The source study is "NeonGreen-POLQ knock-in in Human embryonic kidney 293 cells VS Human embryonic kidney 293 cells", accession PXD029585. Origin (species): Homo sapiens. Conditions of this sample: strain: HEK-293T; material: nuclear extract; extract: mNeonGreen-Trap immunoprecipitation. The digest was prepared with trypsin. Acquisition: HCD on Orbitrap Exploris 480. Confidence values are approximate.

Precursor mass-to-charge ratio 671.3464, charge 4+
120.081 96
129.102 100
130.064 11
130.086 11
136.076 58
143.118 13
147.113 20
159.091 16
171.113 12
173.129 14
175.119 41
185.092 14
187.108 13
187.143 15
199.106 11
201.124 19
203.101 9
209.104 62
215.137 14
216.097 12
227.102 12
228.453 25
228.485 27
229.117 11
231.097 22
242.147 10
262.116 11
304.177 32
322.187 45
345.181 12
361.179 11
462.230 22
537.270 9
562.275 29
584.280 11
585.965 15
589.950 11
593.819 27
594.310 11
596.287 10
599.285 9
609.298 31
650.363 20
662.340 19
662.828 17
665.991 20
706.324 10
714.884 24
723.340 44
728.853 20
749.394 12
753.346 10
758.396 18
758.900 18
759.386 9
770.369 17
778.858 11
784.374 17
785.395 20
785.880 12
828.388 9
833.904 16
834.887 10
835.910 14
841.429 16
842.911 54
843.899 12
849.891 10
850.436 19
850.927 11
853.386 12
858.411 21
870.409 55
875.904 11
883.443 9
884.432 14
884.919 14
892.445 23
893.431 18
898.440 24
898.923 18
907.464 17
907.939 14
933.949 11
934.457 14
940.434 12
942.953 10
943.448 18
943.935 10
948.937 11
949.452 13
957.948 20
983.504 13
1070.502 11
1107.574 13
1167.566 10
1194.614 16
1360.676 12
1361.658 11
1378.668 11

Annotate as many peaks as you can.
175.119 y1 +R | 361.179 y3 +AD | 462.230 y4 +T | 609.298 y5 +F | 723.340 y6 +N | 870.409 y7 +F | 983.504 y8 +I | 1167.566 y10 +PS | 209.104 b2 +HA | 322.187 b3 +I | 537.270 b11++ | 593.819 b12++ +L | 650.363 b13++ +L | 714.884 b14++ +E | 758.396 b15++ +S | 850.436 b17++ +PS | 706.324 y6-NH3 | 853.386 y7-NH3 | 304.177 b3-H2O | 749.394 b15-H2O++ | 841.429 b17-H2O++ | 120.081 imm F | 758.900 b15++ iso1

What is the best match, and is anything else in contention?
HAIPSAERGPGLLESPSIFNFTADR
Posterior probability: 99%
Alternative assignments: none found

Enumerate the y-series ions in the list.
y1, y3, y4, y5, y6, y7, y8 and y10.

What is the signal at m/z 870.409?
m/z: 870.409 | Ion: y7 | Description: the last 7 residues (FNFTADR), charge 1+

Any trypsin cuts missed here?
It contains 1, located after R8.

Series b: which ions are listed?
b2, b3, b11, b12, b13, b14, b15 and b17.